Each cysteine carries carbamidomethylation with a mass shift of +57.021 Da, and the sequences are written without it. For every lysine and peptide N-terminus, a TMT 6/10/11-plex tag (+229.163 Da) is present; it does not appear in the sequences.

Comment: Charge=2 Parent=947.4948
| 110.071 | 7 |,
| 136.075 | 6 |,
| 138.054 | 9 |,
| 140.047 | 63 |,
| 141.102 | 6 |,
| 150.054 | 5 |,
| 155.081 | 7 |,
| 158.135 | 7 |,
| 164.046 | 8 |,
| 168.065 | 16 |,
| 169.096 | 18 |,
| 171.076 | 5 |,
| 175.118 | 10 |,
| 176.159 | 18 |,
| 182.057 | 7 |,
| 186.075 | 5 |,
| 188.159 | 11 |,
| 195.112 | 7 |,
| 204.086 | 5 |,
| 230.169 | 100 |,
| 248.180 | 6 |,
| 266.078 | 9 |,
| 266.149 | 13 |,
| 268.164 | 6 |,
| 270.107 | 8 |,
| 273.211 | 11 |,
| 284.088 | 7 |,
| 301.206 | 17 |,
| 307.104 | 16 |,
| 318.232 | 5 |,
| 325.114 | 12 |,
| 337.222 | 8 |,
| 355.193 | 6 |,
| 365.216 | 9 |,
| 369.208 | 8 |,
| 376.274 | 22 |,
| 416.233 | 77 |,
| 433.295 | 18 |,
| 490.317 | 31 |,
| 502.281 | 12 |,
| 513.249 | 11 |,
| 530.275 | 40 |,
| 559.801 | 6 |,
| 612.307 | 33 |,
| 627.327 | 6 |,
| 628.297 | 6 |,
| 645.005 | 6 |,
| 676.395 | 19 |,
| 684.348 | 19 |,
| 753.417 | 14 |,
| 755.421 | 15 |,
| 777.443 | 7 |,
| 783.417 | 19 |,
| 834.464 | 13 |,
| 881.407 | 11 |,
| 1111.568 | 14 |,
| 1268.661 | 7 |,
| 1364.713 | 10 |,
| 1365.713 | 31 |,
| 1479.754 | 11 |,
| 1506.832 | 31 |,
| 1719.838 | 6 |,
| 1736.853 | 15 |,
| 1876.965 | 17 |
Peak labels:
- y1 +K, 376.27
- y2 +G, 433.30
- y3 +G, 490.32
- y4 +W, 676.40
- y5 +T, 777.44
- y6 +G, 834.46
- y8 +YN, 1111.57
- y11 +PGV, 1364.71
- b1 +A, 301.21
- b2 +D, 416.23
- b3 +N, 530.28
- b4 +P, 627.33
- b5 +G, 684.35
- b6 +V, 783.42
- b3-NH3, 513.25
- a1, 273.21
- a3, 502.28
- a6, 755.42
- immonium Y, 136.08
- intact tag, 230.17
Candidates, best first:
1) ADNPGVYNGTWGGK (99%)
Error: -1.9 ppm
Share of listed intensity explained: 47%
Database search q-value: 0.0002
Protein match: aldehyde dehydrogenase (NAD(+)) (NEMVEDRAFT_v1g175287, A7SXC6)
Species: Nematostella vectensis
Neutral mass: 1892.975 Da

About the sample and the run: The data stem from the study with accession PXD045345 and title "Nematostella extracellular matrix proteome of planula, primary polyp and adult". Derived from Nematostella vectensis. Digestion of the proteins employed trypsin. The data come from Q Exactive.